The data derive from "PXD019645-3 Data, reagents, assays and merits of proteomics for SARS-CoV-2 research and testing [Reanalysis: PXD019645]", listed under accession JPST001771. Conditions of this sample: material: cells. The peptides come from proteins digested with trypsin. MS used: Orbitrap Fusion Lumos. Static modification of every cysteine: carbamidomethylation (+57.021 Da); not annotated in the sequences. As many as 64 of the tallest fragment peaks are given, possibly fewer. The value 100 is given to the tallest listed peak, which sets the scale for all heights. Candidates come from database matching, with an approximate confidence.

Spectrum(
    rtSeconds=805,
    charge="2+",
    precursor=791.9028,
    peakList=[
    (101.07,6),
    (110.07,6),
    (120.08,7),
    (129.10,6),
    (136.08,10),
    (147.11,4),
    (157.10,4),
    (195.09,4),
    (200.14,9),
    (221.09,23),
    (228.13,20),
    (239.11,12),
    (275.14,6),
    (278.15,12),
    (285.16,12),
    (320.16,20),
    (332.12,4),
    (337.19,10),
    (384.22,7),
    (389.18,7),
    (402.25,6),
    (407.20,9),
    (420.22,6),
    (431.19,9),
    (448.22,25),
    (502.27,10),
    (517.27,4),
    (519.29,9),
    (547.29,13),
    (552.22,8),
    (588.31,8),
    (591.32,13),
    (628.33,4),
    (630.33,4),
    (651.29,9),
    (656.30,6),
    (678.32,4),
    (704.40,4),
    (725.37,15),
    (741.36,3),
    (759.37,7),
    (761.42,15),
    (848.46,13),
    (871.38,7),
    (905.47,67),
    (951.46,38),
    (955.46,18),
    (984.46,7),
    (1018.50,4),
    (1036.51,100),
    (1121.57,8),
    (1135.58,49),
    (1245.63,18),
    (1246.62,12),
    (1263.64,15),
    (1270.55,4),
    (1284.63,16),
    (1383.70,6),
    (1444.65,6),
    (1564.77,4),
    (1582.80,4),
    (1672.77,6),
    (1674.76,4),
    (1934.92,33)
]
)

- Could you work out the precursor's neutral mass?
  By the relation M = (m/z − 1.00728) × 2, M is 1581.791 Da.

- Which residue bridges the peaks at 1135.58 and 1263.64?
  The spacing comes out at 128.06. That corresponds to glutamine (Q), residue mass 128.06.

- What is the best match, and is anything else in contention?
  YGVQVMGSGLLAEMK
ID confidence: confident, 99%

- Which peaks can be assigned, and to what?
  147.11 y1; 278.15 y2; 407.20 y3; 591.32 y5; 704.40 y6; 761.42 y7; 848.46 y8; 905.47 y9; 1036.51 y10; 1135.58 y11; 1263.64 y12; 221.09 b2; 320.16 b3; 448.22 b4; 547.29 b5; 678.32 b6; 129.10 y1-H2O; 389.18 y3-H2O; 1018.50 y10-H2O; 1245.63 y12-H2O; 1246.62 y12-NH3; 431.19 b4-NH3; 420.22 a4; 519.29 a5; 1582.80 precursor; 157.10 internal-GV; 200.14 internal-VQ-CO; 228.13 internal-VQ; 285.16 internal-GVQ; 384.22 internal-GVQV; 101.07 immonium Q; 136.08 immonium Y